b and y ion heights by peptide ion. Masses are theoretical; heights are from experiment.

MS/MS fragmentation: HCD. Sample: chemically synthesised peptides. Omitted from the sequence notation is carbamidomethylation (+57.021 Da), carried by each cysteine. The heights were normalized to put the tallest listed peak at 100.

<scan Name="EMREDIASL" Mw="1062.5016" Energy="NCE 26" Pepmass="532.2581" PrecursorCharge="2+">
<data>
<ion mz="132.1019" intensity="34" ion="y1"/>
<ion mz="219.1339" intensity="76" ion="y2"/>
<ion mz="290.1711" intensity="5" ion="y3"/>
<ion mz="331.1341" intensity="3" ion="b5^2"/>
<ion mz="387.6762" intensity="2" ion="b6^2"/>
<ion mz="417.1915" intensity="3" ion="b3"/>
<ion mz="423.1947" intensity="4" ion="b7^2"/>
<ion mz="466.7108" intensity="6" ion="b8^2"/>
<ion mz="661.2610" intensity="22" ion="b5"/>
<ion mz="774.3451" intensity="41" ion="b6"/>
<ion mz="845.3822" intensity="100" ion="b7"/>
<ion mz="932.4142" intensity="38" ion="b8"/>
</data>
</scan>

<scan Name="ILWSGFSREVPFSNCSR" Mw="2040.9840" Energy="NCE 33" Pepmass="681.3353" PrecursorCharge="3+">
<data>
<ion mz="175.1190" intensity="3" ion="y1"/>
<ion mz="227.1754" intensity="12" ion="b2"/>
<ion mz="413.2547" intensity="2" ion="b3"/>
<ion mz="434.1925" intensity="8" ion="y7^2"/>
<ion mz="536.2245" intensity="2" ion="y4"/>
<ion mz="623.2566" intensity="8" ion="y5"/>
<ion mz="669.8146" intensity="3" ion="y11^2"/>
<ion mz="743.3488" intensity="5" ion="y12^2"/>
<ion mz="770.3250" intensity="6" ion="y6"/>
<ion mz="771.8596" intensity="23" ion="y13^2"/>
<ion mz="815.3755" intensity="51" ion="y14^2"/>
<ion mz="867.3777" intensity="30" ion="y7"/>
<ion mz="908.4152" intensity="100" ion="y15^2"/>
<ion mz="964.9572" intensity="16" ion="y16^2"/>
<ion mz="966.4462" intensity="3" ion="y8"/>
<ion mz="1076.5524" intensity="4" ion="b9"/>
<ion mz="1095.4888" intensity="2" ion="y9"/>
<ion mz="1175.6207" intensity="3" ion="b10"/>
</data>
</scan>

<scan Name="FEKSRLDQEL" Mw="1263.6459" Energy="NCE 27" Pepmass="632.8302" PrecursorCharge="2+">
<data>
<ion mz="132.1019" intensity="8" ion="y1"/>
<ion mz="261.1445" intensity="4" ion="y2"/>
<ion mz="277.1183" intensity="26" ion="b2"/>
<ion mz="389.2031" intensity="11" ion="y3"/>
<ion mz="405.2133" intensity="2" ion="b3"/>
<ion mz="438.7323" intensity="15" ion="b7^2"/>
<ion mz="492.2453" intensity="3" ion="b4"/>
<ion mz="494.7747" intensity="54" ion="y8^2"/>
<ion mz="502.7616" intensity="22" ion="b8^2"/>
<ion mz="504.2300" intensity="2" ion="y4"/>
<ion mz="559.2960" intensity="21" ion="y9^2"/>
<ion mz="567.2829" intensity="100" ion="b9^2"/>
<ion mz="648.3464" intensity="6" ion="b5"/>
<ion mz="761.4304" intensity="8" ion="b6"/>
<ion mz="773.4152" intensity="6" ion="y6"/>
<ion mz="860.4472" intensity="43" ion="y7"/>
<ion mz="876.4574" intensity="34" ion="b7"/>
<ion mz="988.5422" intensity="52" ion="y8"/>
<ion mz="1004.5160" intensity="20" ion="b8"/>
<ion mz="1117.5848" intensity="7" ion="y9"/>
<ion mz="1133.5586" intensity="9" ion="b9"/>
</data>
</scan>

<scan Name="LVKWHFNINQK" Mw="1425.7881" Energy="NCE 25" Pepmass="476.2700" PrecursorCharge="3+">
<data>
<ion mz="147.1128" intensity="4" ion="y1"/>
<ion mz="213.1598" intensity="12" ion="b2"/>
<ion mz="332.7001" intensity="4" ion="b5^2"/>
<ion mz="382.2085" intensity="4" ion="y6^2"/>
<ion mz="389.2143" intensity="5" ion="y3"/>
<ion mz="406.2343" intensity="4" ion="b6^2"/>
<ion mz="450.7379" intensity="5" ion="y7^2"/>
<ion mz="463.2558" intensity="4" ion="b7^2"/>
<ion mz="502.2984" intensity="5" ion="y4"/>
<ion mz="543.7776" intensity="19" ion="y8^2"/>
<ion mz="576.8193" intensity="4" ion="b9^2"/>
<ion mz="607.8251" intensity="100" ion="y9^2"/>
<ion mz="616.3413" intensity="11" ion="y5"/>
<ion mz="640.8486" intensity="2" ion="b10^2"/>
<ion mz="657.3593" intensity="40" ion="y10^2"/>
<ion mz="664.3929" intensity="5" ion="b5"/>
<ion mz="763.4097" intensity="11" ion="y6"/>
<ion mz="900.4686" intensity="7" ion="y7"/>
<ion mz="1086.5480" intensity="4" ion="y8"/>
</data>
</scan>

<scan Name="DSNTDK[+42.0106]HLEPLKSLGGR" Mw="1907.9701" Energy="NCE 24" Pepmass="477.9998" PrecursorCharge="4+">
<data>
<ion mz="203.0663" intensity="19" ion="b2"/>
<ion mz="289.1619" intensity="8" ion="y3"/>
<ion mz="402.2459" intensity="4" ion="y4"/>
<ion mz="402.9033" intensity="2" ion="y11^3"/>
<ion mz="414.2585" intensity="21" ion="y8^2"/>
<ion mz="418.1569" intensity="1" ion="b4"/>
<ion mz="459.6051" intensity="26" ion="y12^3"/>
<ion mz="474.2404" intensity="4" ion="b12^3"/>
<ion mz="478.7798" intensity="6" ion="y9^2"/>
<ion mz="489.2780" intensity="15" ion="y5"/>
<ion mz="497.9474" intensity="19" ion="y13^3"/>
<ion mz="531.6300" intensity="58" ion="y14^3"/>
<ion mz="535.3218" intensity="8" ion="y10^2"/>
<ion mz="569.6443" intensity="100" ion="y15^3"/>
<ion mz="598.6550" intensity="11" ion="y16^3"/>
<ion mz="603.8513" intensity="9" ion="y11^2"/>
<ion mz="617.3729" intensity="5" ion="y6"/>
<ion mz="746.4175" intensity="7" ion="y13^2"/>
<ion mz="827.5098" intensity="1" ion="y8"/>
</data>
</scan>

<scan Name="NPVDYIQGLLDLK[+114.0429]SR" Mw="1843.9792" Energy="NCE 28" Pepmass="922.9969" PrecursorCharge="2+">
<data>
<ion mz="175.1190" intensity="5" ion="y1"/>
<ion mz="212.1030" intensity="16" ion="b2"/>
<ion mz="262.1510" intensity="16" ion="y2"/>
<ion mz="311.1714" intensity="36" ion="b3"/>
<ion mz="426.1983" intensity="43" ion="b4"/>
<ion mz="504.2889" intensity="18" ion="y3"/>
<ion mz="572.3276" intensity="2" ion="y9^2"/>
<ion mz="589.2617" intensity="48" ion="b5"/>
<ion mz="617.3729" intensity="23" ion="y4"/>
<ion mz="702.3457" intensity="39" ion="b6"/>
<ion mz="710.4014" intensity="4" ion="y11^2"/>
<ion mz="732.3999" intensity="33" ion="y5"/>
<ion mz="767.9149" intensity="5" ion="y12^2"/>
<ion mz="817.4490" intensity="5" ion="y13^2"/>
<ion mz="830.4043" intensity="25" ion="b7"/>
<ion mz="845.4839" intensity="44" ion="y6"/>
<ion mz="865.9754" intensity="36" ion="y14^2"/>
<ion mz="887.4258" intensity="7" ion="b8"/>
<ion mz="958.5680" intensity="17" ion="y7"/>
<ion mz="1000.5098" intensity="13" ion="b9"/>
<ion mz="1015.5895" intensity="98" ion="y8"/>
<ion mz="1113.5939" intensity="8" ion="b10"/>
<ion mz="1143.6481" intensity="100" ion="y9"/>
<ion mz="1228.6208" intensity="6" ion="b11"/>
<ion mz="1256.7321" intensity="47" ion="y10"/>
<ion mz="1341.7048" intensity="2" ion="b12"/>
<ion mz="1419.7954" intensity="31" ion="y11"/>
<ion mz="1534.8224" intensity="51" ion="y12"/>
<ion mz="1583.8428" intensity="3" ion="b13"/>
<ion mz="1633.8907" intensity="6" ion="y13"/>
</data>
</scan>

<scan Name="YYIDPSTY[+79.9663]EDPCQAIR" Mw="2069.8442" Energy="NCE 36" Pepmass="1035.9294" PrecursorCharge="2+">
<data>
<ion mz="175.1190" intensity="9" ion="y1"/>
<ion mz="288.2030" intensity="3" ion="y2"/>
<ion mz="327.1339" intensity="21" ion="b2"/>
<ion mz="359.2401" intensity="4" ion="y3"/>
<ion mz="487.2987" intensity="3" ion="y4"/>
<ion mz="555.2449" intensity="1" ion="b4"/>
<ion mz="647.3293" intensity="1" ion="y5"/>
<ion mz="666.7681" intensity="1" ion="y10^2"/>
<ion mz="744.3821" intensity="100" ion="y6"/>
<ion mz="758.8105" intensity="7" ion="y12^2"/>
<ion mz="859.4091" intensity="8" ion="y7"/>
<ion mz="988.4517" intensity="7" ion="y8"/>
<ion mz="1231.4813" intensity="5" ion="y9"/>
<ion mz="1332.5291" intensity="4" ion="y10"/>
<ion mz="1419.5610" intensity="7" ion="y11"/>
<ion mz="1516.6138" intensity="9" ion="y12"/>
</data>
</scan>

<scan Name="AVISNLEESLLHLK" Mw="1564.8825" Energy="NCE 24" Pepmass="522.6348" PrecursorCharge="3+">
<data>
<ion mz="147.1128" intensity="1" ion="y1"/>
<ion mz="171.1128" intensity="20" ion="b2"/>
<ion mz="260.1969" intensity="2" ion="y2"/>
<ion mz="284.1969" intensity="2" ion="b3"/>
<ion mz="397.2558" intensity="3" ion="y3"/>
<ion mz="510.3398" intensity="3" ion="y4"/>
<ion mz="541.3162" intensity="2" ion="y9^2"/>
<ion mz="598.3377" intensity="8" ion="y10^2"/>
<ion mz="623.4239" intensity="1" ion="y5"/>
<ion mz="641.8537" intensity="34" ion="y11^2"/>
<ion mz="698.3958" intensity="100" ion="y12^2"/>
<ion mz="710.4559" intensity="4" ion="y6"/>
<ion mz="747.9299" intensity="3" ion="y13^2"/>
<ion mz="839.4985" intensity="6" ion="y7"/>
<ion mz="968.5411" intensity="7" ion="y8"/>
<ion mz="1081.6252" intensity="2" ion="y9"/>
</data>
</scan>

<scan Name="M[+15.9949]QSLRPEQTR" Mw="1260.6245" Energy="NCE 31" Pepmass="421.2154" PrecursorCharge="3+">
<data>
<ion mz="175.1190" intensity="13" ion="y1"/>
<ion mz="276.1013" intensity="5" ion="b2"/>
<ion mz="276.1666" intensity="7" ion="y2"/>
<ion mz="315.6639" intensity="11" ion="y5^2"/>
<ion mz="393.7145" intensity="15" ion="y6^2"/>
<ion mz="404.2252" intensity="10" ion="y3"/>
<ion mz="450.2565" intensity="33" ion="y7^2"/>
<ion mz="493.7725" intensity="100" ion="y8^2"/>
<ion mz="533.2678" intensity="4" ion="y4"/>
<ion mz="557.8018" intensity="35" ion="y9^2"/>
<ion mz="630.3206" intensity="32" ion="y5"/>
</data>
</scan>

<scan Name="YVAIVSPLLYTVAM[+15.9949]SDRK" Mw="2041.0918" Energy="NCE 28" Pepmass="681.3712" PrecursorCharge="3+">
<data>
<ion mz="147.1128" intensity="2" ion="y1"/>
<ion mz="263.1390" intensity="44" ion="b2"/>
<ion mz="303.2139" intensity="6" ion="y2"/>
<ion mz="334.1761" intensity="34" ion="b3"/>
<ion mz="447.2602" intensity="6" ion="b4"/>
<ion mz="505.2729" intensity="3" ion="y4"/>
<ion mz="543.7661" intensity="1" ion="y9^2"/>
<ion mz="546.3286" intensity="2" ion="b5"/>
<ion mz="600.3081" intensity="2" ion="y10^2"/>
<ion mz="652.3083" intensity="3" ion="y5"/>
<ion mz="656.8501" intensity="1" ion="y11^2"/>
<ion mz="705.3765" intensity="38" ion="y12^2"/>
<ion mz="723.3454" intensity="8" ion="y6"/>
<ion mz="748.8925" intensity="40" ion="y13^2"/>
<ion mz="798.4267" intensity="56" ion="y14^2"/>
<ion mz="822.4138" intensity="5" ion="y7"/>
<ion mz="854.9688" intensity="22" ion="y15^2"/>
<ion mz="890.4873" intensity="100" ion="y16^2"/>
<ion mz="923.4615" intensity="9" ion="y8"/>
<ion mz="940.0215" intensity="3" ion="y17^2"/>
<ion mz="1086.5248" intensity="15" ion="y9"/>
<ion mz="1199.6089" intensity="4" ion="y10"/>
<ion mz="1312.6930" intensity="1" ion="y11"/>
<ion mz="1409.7457" intensity="9" ion="y12"/>
<ion mz="1496.7777" intensity="3" ion="y13"/>
</data>
</scan>

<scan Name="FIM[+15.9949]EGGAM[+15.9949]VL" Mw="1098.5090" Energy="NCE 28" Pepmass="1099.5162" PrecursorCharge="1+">
<data>
<ion mz="261.1598" intensity="8" ion="b2"/>
<ion mz="378.2057" intensity="20" ion="y3"/>
<ion mz="408.1952" intensity="40" ion="b3"/>
<ion mz="449.2428" intensity="4" ion="y4"/>
<ion mz="506.2643" intensity="4" ion="y5"/>
<ion mz="537.2377" intensity="21" ion="b4"/>
<ion mz="563.2858" intensity="23" ion="y6"/>
<ion mz="594.2592" intensity="18" ion="b5"/>
<ion mz="651.2807" intensity="28" ion="b6"/>
<ion mz="692.3284" intensity="29" ion="y7"/>
<ion mz="722.3178" intensity="95" ion="b7"/>
<ion mz="839.3638" intensity="36" ion="y8"/>
<ion mz="869.3532" intensity="100" ion="b8"/>
<ion mz="952.4478" intensity="4" ion="y9"/>
<ion mz="968.4216" intensity="62" ion="b9"/>
</data>
</scan>

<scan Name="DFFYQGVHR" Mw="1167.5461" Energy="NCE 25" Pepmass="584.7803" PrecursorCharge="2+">
<data>
<ion mz="175.1190" intensity="17" ion="y1"/>
<ion mz="263.1026" intensity="71" ion="b2"/>
<ion mz="298.6668" intensity="2" ion="y5^2"/>
<ion mz="312.1779" intensity="22" ion="y2"/>
<ion mz="380.1985" intensity="18" ion="y6^2"/>
<ion mz="410.1711" intensity="51" ion="b3"/>
<ion mz="411.2463" intensity="7" ion="y3"/>
<ion mz="453.7327" intensity="89" ion="y7^2"/>
<ion mz="468.2677" intensity="60" ion="y4"/>
<ion mz="527.2668" intensity="28" ion="y8^2"/>
<ion mz="573.2344" intensity="9" ion="b4"/>
<ion mz="596.3263" intensity="70" ion="y5"/>
<ion mz="701.2930" intensity="3" ion="b5"/>
<ion mz="758.3144" intensity="4" ion="b6"/>
<ion mz="759.3896" intensity="100" ion="y6"/>
<ion mz="857.3828" intensity="4" ion="b7"/>
<ion mz="906.4581" intensity="58" ion="y7"/>
<ion mz="994.4418" intensity="9" ion="b8"/>
</data>
</scan>